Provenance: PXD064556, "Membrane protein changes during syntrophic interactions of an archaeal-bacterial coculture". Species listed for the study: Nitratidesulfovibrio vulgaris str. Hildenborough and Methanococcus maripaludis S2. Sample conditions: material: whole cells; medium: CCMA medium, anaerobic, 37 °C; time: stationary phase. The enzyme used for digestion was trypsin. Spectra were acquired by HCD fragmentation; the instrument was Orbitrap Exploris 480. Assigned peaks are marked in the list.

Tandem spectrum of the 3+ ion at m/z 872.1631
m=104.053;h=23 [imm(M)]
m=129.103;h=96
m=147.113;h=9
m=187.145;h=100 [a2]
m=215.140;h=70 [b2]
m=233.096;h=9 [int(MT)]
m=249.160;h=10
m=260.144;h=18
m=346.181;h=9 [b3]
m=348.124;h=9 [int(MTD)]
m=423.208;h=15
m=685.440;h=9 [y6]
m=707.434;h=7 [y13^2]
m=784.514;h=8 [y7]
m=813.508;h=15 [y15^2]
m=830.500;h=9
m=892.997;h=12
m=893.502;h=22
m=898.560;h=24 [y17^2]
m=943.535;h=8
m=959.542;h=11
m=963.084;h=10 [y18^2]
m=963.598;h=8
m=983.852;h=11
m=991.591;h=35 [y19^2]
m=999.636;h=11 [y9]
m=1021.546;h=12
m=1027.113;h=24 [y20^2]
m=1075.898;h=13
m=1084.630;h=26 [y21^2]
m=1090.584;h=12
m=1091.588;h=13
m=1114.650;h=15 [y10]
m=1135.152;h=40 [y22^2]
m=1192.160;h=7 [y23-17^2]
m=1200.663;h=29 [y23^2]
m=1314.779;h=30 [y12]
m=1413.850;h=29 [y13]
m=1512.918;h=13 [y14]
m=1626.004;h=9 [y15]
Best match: TLMTDAGEGILVVLSDSKVNLGLIR
Reliability: near certain
Modifications: none; Chemical formula: C114H200N30O37S; Matched intensity: 67%; Cleavages seen: 15 of 24; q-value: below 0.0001; Organism: Methanococcus maripaludis
Further peaks fit a co-eluting peptide: MKYLTDDEFINTKVPEIINKMESELGALIK (4+), giving y1 147.113, b2 260.144, b3 423.208, y8 830.500, y9 959.542, y10 1090.584